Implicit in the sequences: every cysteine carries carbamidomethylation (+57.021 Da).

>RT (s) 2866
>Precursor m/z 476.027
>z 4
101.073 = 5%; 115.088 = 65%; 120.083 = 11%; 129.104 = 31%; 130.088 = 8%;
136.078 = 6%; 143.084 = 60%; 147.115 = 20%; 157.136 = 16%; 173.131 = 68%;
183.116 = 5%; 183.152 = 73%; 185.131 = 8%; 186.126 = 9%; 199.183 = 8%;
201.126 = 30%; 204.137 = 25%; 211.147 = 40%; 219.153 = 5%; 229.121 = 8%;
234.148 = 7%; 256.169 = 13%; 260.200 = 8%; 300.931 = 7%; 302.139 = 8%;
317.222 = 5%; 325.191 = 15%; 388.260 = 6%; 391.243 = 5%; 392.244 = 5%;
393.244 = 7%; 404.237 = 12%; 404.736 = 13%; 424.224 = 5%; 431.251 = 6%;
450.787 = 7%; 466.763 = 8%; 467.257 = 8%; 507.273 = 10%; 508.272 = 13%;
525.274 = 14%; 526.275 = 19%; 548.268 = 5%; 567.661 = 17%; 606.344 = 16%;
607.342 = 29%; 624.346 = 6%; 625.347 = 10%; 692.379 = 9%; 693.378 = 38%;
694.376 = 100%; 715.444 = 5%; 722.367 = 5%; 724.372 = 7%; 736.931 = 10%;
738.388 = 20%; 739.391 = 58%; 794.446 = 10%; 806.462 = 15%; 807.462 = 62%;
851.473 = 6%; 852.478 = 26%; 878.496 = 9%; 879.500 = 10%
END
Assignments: 129.104 -> y1-18, 130.088 -> y1-17, 147.115 -> y1, 173.131 -> a2, 183.116 -> b2-18, 186.126 -> y2-18, 201.126 -> b2, 204.137 -> y2, 317.222 -> y3, 388.260 -> y4, 450.787 -> y9^2+, 567.661 -> y16^3+, 715.444 -> y7, 736.931 -> y14^2+, 794.446 -> y15^2+
Assignment: TVLDSLKEN(deam)GKDVIAIGK (probable)
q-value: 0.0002 | Source protein: Phosphopentomutase (deoB, A0AAW9JTJ2) | Organism: Carnobacterium maltaromaticum

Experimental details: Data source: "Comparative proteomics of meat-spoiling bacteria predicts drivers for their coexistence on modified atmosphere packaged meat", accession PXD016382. Experimental condition: material: bacterial cells; medium: meat simulation medium; time: exponential growth phase. The proteins underwent trypsin digestion. The measurements used Q Exactive HF-X as the mass spectrometer and HCD for fragmentation.